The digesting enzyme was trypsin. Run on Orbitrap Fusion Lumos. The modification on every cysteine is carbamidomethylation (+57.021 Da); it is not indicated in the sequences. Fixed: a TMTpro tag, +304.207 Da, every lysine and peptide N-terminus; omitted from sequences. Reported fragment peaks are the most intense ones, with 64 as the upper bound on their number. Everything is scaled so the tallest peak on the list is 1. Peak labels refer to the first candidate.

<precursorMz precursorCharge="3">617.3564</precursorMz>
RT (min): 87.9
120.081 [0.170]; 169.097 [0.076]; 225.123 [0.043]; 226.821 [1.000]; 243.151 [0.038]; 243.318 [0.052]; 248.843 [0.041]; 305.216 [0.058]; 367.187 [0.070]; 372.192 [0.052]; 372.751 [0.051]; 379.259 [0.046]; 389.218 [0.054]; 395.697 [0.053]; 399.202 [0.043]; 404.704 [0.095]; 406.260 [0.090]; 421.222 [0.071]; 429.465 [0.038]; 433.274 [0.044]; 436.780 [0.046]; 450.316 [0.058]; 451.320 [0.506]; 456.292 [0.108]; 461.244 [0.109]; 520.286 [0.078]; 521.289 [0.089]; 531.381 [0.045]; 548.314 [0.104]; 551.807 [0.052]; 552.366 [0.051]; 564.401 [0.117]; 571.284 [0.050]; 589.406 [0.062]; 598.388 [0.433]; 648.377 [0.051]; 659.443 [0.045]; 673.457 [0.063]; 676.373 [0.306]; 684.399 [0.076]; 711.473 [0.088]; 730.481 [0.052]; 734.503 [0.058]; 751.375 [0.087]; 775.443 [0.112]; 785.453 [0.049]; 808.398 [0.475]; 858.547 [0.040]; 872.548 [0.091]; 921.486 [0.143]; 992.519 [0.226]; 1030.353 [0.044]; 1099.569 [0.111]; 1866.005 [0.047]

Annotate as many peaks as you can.
120.081 = imm. F, 305.216 = whole tag, 389.218 = internal-GIAF, 406.260 = b1, 451.320 = y1, 521.289 = b2, 598.388 = y2, 711.473 = y3, 751.375 = b4, 808.398 = b5, 858.547 = y4, 921.486 = b6, 992.519 = b7

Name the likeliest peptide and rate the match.
TN[Deamidated]TEGIAFLFK
Estimated probability: 99%
Runners-up: -

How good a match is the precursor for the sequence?
Theoretical m/z 617.3567; mass error -0.5 ppm.

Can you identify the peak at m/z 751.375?
What appears at m/z 751.375 is b4, namely the first 4 residues (TNTE), charge 1+.

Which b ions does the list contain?
b1, b2, b4, b5, b6 and b7.